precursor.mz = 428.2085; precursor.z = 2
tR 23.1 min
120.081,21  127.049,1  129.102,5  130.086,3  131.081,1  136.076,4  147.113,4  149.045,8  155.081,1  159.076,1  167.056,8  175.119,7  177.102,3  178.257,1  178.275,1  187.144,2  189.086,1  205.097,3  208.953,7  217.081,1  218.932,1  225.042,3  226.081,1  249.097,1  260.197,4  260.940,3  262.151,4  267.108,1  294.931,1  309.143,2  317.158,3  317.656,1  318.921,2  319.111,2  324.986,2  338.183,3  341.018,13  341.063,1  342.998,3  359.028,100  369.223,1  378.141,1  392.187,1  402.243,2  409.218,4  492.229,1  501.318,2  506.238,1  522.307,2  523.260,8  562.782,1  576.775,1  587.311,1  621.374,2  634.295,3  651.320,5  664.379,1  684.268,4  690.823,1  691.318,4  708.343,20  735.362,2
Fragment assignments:
- 175.119: y1+
- 262.151: y2+
- 409.218: y3+
- 523.260: y4+
- 651.320: y5+
- 708.343: y6+
- 205.097: b2+
- 392.187: y3-NH3+
- 506.238: y4-NH3+
- 634.295: y5-NH3+
- 317.158: y5-H2O++
- 691.318: y6-NH3+
- 177.102: a2+
- 120.081: imm(F)
Rank 1: FGQNFSR
Match confidence: 99%
Modified residues: none; Bonds covered: 6 of 6; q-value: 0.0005; From protein: Ly6/PLAUR domain containing 10 (Lypd10, Q810N3); Precursor neutral mass: 854.402 Da; Stretches of unproven order: none

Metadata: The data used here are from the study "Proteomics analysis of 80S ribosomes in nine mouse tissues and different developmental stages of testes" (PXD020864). Species sampled: Mus musculus. Recorded for this sample: material: testis; time: adult; extract: 80S ribosome (monosome) proteins. The proteins underwent trypsin digestion. Instrument: Orbitrap Fusion Lumos (fragmentation by HCD).